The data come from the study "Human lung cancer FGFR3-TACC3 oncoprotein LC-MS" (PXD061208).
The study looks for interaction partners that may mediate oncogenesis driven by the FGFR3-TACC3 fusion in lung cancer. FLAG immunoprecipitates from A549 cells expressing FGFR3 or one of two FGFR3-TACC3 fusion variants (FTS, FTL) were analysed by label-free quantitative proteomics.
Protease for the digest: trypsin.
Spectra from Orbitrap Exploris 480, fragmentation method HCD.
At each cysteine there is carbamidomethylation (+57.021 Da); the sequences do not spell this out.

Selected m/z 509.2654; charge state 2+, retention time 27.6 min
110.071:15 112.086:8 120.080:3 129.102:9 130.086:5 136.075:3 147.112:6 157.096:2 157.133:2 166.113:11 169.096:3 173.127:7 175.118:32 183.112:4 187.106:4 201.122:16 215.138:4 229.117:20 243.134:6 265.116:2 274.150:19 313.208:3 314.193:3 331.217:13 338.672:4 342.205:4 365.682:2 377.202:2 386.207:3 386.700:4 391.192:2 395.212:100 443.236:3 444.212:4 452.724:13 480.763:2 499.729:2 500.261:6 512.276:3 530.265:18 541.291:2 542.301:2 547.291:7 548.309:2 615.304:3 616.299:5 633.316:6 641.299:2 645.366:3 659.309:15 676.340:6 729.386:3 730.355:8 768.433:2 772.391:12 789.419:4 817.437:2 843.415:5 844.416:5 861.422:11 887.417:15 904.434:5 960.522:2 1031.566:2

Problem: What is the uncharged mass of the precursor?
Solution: 1016.516 Da, calculated as (m/z − 1.00728) × 2.

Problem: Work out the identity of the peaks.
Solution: y1 +R at 175.12 | y2 +R at 331.22 | y4 +SE at 547.29 | y4^2 at 274.15 | y5 +E at 676.34 | y5^2 at 338.67 | y6 +L at 789.42 | y6^2 at 395.21 | y7 +D at 904.43 | y7^2 at 452.72 | b2 +LD at 229.12 | b3 +L at 342.21 | b7 at 843.42 | y2-18 at 313.21 | y2-17 at 314.19 | y3-17 at 443.24 | y4-17 at 530.27 | y5-17 at 659.31 | y6-17 at 772.39 | y6-18^2 at 386.21 | y6-17^2 at 386.70 | y7-17 at 887.42 | y7-17^2 at 444.21 | a2 at 201.12 | precursor-18^2 at 500.26 | LE-28 internal at 215.14 | LE internal at 243.13 | Imm-R-17 at 112.09

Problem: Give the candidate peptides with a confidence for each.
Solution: LDLESERR - very strong, 99%

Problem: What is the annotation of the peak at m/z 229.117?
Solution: At m/z 229.117: b2, corresponding to the first 2 residues (LD), charge 1+.

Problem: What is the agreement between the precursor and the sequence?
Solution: The theoretical value, m/z 509.2698, yields a relative error of -8.7 ppm.

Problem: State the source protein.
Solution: Helicase-like transcription factor (HLTF, Q14527), residues 574 to 581.

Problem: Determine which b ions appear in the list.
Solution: b2, b3 and b7.